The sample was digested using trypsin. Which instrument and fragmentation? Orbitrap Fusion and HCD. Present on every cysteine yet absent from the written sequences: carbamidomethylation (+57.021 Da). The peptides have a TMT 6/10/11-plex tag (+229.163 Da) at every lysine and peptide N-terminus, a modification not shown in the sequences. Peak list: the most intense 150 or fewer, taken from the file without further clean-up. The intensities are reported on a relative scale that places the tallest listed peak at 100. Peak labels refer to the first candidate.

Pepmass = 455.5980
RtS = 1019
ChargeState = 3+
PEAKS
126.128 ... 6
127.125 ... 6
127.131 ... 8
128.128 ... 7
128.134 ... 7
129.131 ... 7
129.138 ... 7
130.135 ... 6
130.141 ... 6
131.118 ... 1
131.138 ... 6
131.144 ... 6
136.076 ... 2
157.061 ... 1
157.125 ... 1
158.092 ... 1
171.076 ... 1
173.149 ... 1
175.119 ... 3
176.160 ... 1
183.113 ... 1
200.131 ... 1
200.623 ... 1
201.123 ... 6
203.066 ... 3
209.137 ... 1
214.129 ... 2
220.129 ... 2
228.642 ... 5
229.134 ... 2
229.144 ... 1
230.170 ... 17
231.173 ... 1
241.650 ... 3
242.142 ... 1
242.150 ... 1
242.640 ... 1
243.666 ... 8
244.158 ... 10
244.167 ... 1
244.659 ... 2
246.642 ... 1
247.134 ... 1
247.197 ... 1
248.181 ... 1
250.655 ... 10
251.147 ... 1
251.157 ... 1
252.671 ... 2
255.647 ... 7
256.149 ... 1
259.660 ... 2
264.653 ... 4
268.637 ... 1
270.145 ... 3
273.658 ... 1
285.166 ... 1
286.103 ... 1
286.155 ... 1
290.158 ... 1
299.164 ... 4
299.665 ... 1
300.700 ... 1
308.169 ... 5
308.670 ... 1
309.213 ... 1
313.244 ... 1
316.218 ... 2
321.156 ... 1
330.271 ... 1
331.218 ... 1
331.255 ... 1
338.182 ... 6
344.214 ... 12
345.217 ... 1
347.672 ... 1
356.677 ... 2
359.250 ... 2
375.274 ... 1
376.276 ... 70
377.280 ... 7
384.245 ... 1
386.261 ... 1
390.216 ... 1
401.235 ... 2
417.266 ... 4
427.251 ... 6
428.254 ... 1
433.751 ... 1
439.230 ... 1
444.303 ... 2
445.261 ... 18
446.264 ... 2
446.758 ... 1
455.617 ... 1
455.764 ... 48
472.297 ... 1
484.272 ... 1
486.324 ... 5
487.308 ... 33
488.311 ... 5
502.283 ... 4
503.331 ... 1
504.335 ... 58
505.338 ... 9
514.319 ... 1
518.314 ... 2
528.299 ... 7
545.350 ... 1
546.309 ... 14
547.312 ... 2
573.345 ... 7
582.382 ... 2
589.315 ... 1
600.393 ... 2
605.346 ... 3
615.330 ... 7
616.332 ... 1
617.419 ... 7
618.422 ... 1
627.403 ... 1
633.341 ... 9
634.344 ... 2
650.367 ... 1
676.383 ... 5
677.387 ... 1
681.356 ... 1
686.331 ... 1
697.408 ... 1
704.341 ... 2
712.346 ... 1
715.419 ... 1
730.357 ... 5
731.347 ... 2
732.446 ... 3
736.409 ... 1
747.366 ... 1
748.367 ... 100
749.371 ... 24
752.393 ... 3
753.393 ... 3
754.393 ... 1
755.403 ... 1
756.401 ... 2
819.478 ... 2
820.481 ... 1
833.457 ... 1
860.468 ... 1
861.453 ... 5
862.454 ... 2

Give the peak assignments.
y1 at 376.276, y2 at 504.335, y2^2 at 252.671, y3 at 617.419, y3^2 at 309.213, y4 at 732.446, y5 at 819.478, b1 at 344.214, b2 at 445.261, b3 at 546.309, b4 at 633.341, b5 at 748.367, b6 at 861.453, y1-NH3 at 359.250, y2-H2O at 486.324, y2-NH3 at 487.308, y2-NH3^2 at 244.158, y3-NH3 at 600.393, y3-NH3^2 at 300.700, y4-NH3 at 715.419, y5-H2O^2 at 401.235, y7-H2O^2 at 502.283, b2-H2O at 427.251, b3-H2O at 528.299, b4-H2O at 615.330, b5-H2O at 730.357, b5-NH3 at 731.347, a1 at 316.218, a2 at 417.266, a3 at 518.314, a4 at 605.346, a6 at 833.457, int. SD at 203.066, int. LQ at 242.150, intact tag at 230.170, tag reporter at 126.128, tag reporter at 127.125, tag reporter at 127.131, tag reporter at 128.128, tag reporter at 128.134, tag reporter at 129.131, tag reporter at 129.138, tag reporter at 130.135, tag reporter at 130.141, tag reporter at 131.138, tag reporter at 131.144, intact tag+i at 231.173, y2-NH3^2+i at 244.659, b1+i at 345.217, y1+i at 377.280, b2-H2O+i at 428.254, b2+i at 446.264, y2-NH3+i at 488.311, y2+i at 505.338, b3+i at 547.312, b4-H2O+i at 616.332, y3+i at 618.422, b4+i at 634.344, b5+i at 749.371, y5+i at 820.481, b6+i at 862.454

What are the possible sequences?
{"NTTSDLQK": "99%"}